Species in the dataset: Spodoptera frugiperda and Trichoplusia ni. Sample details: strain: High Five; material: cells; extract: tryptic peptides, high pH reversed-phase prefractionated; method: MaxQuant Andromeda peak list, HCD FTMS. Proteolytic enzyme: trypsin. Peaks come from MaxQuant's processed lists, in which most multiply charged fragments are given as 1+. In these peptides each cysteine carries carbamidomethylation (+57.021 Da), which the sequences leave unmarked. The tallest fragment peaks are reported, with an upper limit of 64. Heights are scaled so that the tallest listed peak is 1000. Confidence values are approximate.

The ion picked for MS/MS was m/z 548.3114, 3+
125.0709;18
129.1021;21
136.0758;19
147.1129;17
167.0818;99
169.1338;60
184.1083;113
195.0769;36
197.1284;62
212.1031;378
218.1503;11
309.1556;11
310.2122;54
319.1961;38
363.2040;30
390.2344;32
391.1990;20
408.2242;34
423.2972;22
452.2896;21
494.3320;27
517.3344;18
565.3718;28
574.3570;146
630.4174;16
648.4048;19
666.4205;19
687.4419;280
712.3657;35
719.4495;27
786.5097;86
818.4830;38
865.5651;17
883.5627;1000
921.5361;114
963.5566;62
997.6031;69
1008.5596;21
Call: SGKIDPNLGMILSVAK, probability 0.90
Elemental formula: C72H127N19O22S | Precursor mass error: -0.0 ppm | Cleavages seen: 6 of 15 | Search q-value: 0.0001 | Protein: Protein 4.1 homolog isoform X1 (LOC113494423, A0A7E5VJS5) | Residues: 2166-2181 | Residues the ladder does not order: S1-N7, G9-M10, L12-V14
Fragment ions: 147.1129: y1 +K, 218.1503: y2 +A, 517.3344: y5 +LSV, 630.4174: y6 +I, 818.4830: y8 +GM, 712.3657: b7, 129.1021: y1-H2O